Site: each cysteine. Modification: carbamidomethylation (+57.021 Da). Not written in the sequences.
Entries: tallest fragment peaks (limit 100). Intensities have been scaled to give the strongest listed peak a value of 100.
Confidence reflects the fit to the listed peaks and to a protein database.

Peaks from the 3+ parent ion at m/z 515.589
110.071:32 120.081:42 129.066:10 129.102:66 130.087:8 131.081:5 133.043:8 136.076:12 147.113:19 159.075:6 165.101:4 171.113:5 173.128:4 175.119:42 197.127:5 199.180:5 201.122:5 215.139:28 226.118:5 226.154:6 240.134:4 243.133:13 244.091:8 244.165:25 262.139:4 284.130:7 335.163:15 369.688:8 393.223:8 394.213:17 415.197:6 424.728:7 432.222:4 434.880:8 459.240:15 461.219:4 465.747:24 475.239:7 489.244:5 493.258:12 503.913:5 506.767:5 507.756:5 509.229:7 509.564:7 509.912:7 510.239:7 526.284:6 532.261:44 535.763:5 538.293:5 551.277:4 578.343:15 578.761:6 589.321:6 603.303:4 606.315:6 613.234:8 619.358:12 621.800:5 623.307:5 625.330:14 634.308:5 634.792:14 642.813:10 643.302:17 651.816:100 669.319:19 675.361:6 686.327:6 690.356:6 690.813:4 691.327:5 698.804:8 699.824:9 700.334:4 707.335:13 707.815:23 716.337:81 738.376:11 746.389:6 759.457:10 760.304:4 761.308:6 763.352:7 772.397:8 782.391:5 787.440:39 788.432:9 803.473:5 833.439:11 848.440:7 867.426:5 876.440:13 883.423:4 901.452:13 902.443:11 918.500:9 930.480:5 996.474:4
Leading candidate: LEGCRFLHGYHR (99%)
Chemical formula: C68H101N23O17S
Theoretical neutral mass: 1543.7467 Da
Cleavages seen: 8 of 11
Order not fixed by the main ion series: C4-F6, Y10-H11
Fragment annotation:
Imm-H	110.071
Imm-F	120.081
Imm-C(cam)	133.043
Imm-Y	136.076
y1	175.119
a2	215.139
b2	243.133
y5 2+	335.163
y10 3+	434.880
y3	475.239
precursor-NH3 3+	509.912
y4	532.261
b9 2+	535.763
y9 2+	623.307
y10-NH3 2+	643.302
y10 2+	651.816
y5	669.319
y11-H2O 2+	707.335
y11-NH3 2+	707.815
y11 2+	716.337
b6	763.352
a7	848.440
b7	876.440
b8-NH3	996.474

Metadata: Sample conditions: run type: standard. These are HCD spectra. These are synthetic peptides, not a digest.